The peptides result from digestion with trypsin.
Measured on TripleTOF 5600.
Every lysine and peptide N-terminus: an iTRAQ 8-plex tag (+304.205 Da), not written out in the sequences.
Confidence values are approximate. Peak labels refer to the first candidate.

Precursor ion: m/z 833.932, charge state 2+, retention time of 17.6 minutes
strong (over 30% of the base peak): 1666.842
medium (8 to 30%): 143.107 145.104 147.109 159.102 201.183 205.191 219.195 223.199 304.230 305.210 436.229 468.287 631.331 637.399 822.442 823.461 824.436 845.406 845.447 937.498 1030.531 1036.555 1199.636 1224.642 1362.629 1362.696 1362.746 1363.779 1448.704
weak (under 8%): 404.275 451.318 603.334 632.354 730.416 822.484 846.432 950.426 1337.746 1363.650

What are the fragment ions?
{"y1": 451.318, "a2": 603.334, "b2": 631.331, "y2": 637.399, "b3": 730.416, "y4": 822.484, "b4": 845.447, "y5": 937.498, "b6": 1030.531, "y6": 1036.555, "y7": 1199.636}

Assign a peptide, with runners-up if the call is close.
YYVDGQWK, very strong

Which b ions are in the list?
b2, b3, b4 and b6.